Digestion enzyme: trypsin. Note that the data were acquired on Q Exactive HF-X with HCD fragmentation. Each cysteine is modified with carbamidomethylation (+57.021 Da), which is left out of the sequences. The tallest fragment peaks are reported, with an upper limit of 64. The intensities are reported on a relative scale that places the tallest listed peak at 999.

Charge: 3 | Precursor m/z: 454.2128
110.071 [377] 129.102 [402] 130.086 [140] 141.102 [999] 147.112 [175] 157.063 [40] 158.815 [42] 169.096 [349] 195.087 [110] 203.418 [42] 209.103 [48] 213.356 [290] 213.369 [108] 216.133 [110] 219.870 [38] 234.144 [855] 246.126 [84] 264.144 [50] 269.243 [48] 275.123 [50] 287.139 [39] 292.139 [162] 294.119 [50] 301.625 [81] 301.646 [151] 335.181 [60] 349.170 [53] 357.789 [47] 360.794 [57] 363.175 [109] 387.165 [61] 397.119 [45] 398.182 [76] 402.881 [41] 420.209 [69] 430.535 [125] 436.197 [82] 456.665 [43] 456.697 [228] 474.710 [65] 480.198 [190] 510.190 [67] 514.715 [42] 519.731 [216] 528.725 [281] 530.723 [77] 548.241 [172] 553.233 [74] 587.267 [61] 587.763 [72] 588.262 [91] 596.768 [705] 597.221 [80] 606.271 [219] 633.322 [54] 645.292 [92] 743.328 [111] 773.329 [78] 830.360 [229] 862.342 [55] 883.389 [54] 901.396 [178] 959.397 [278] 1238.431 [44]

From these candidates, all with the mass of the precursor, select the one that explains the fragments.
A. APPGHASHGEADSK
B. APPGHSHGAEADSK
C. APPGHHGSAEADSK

Candidate A. Count the b and y ions that match: 13 for A, 10 for B and 10 for C.

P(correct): 99%
Ion assignments: 147.112 (y1); 234.144 (y2); 349.170 (y3); 420.209 (y4); 606.271 (y6); 743.328 (y7); 830.360 (y8); 901.396 (y9); 519.731 (y10^2); 548.241 (y11^2); 596.768 (y12^2); 398.182 (y12^3); 645.292 (y13^2); 430.535 (y13^3); 169.096 (b2); 129.102 (y1-H2O); 130.086 (y1-NH3); 216.133 (y2-H2O); 588.262 (y6-H2O); 883.389 (y9-H2O); 587.763 (y12-H2O^2); 141.102 (a2); 195.087 (internal GH); 209.103 (internal HA); 292.139 (internal PGH); 363.175 (internal PGHA); 587.267 (internal PGHASH); 110.071 (Imm-H)